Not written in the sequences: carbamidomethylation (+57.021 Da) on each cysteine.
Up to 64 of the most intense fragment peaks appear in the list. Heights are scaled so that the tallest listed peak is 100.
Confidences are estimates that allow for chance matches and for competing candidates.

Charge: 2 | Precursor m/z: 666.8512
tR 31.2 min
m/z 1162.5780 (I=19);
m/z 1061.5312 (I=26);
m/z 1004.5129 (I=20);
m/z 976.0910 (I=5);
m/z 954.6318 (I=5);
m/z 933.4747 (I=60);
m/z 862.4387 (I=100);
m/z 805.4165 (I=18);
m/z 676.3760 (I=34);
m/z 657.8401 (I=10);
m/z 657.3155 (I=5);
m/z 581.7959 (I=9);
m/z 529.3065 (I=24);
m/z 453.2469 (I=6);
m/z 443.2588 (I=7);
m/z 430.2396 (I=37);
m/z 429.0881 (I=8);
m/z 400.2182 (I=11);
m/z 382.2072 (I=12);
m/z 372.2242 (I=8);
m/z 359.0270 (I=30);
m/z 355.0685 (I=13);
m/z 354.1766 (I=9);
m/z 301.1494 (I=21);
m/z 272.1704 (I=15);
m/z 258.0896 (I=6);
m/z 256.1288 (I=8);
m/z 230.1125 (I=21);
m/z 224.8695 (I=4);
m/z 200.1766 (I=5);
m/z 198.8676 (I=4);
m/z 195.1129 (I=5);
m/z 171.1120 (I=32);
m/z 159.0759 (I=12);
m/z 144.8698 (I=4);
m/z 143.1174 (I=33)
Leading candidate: AVTGAAGEFVSAPR, 99%
Modifications: none
Chemical formula: C58H93N17O19
Bonds covered: 9 of 13
Source protein: Probable M18 family aminopeptidase 2 (apeB, I7FLC6)
Position in protein: 211-224
Peptide ends: one end was not made by the enzyme
Order not shown by the fragments: A1-V2, T3-G4, S11-A12, P13-R14
Peak identities:
m/z 1162.5780 (I=19) "y12";
m/z 1061.5312 (I=26) "b12";
m/z 1004.5129 (I=20) "y10";
m/z 976.0910 (I=5) "?";
m/z 954.6318 (I=5) "?";
m/z 933.4747 (I=60) "y9";
m/z 862.4387 (I=100) "y8";
m/z 805.4165 (I=18) "y7";
m/z 676.3760 (I=34) "y6";
m/z 657.8401 (I=10) "p-H2O^2+";
m/z 657.3155 (I=5) "b8";
m/z 581.7959 (I=9) "y12^2+";
m/z 529.3065 (I=24) "y5";
m/z 453.2469 (I=6) "b6-H2O";
m/z 443.2588 (I=7) "?";
m/z 430.2396 (I=37) "y4";
m/z 429.0881 (I=8) "?";
m/z 400.2182 (I=11) "b5";
m/z 382.2072 (I=12) "b5-H2O";
m/z 372.2242 (I=8) "a5";
m/z 359.0270 (I=30) "?";
m/z 355.0685 (I=13) "?";
m/z 354.1766 (I=9) "?";
m/z 301.1494 (I=21) "internal TGAA";
m/z 272.1704 (I=15) "y2";
m/z 258.0896 (I=6) "?";
m/z 256.1288 (I=8) "internal SAP";
m/z 230.1125 (I=21) "internal TGA";
m/z 224.8695 (I=4) "?";
m/z 200.1766 (I=5) "?";
m/z 198.8676 (I=4) "?";
m/z 195.1129 (I=5) "?";
m/z 171.1120 (I=32) "b2";
m/z 159.0759 (I=12) "internal TG";
m/z 144.8698 (I=4) "?";
m/z 143.1174 (I=33) "a2"

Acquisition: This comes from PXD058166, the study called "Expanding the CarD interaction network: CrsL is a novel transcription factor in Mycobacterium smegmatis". The sample was sourced from Mycolicibacterium smegmatis. Sample details: material: cells; genotype: ApeB-FLAG; treatment: anhydrotetracycline induction; dose: 10 ng/mL anhydrotetracycline; time: exponential phase (6 h); medium: Middlebrook 7H9 with 0.2% glycerol and 0.05% Tween 80; extract: anti-FLAG immunoprecipitation eluate. Enzyme: trypsin. Acquired on Orbitrap Fusion Lumos with HCD.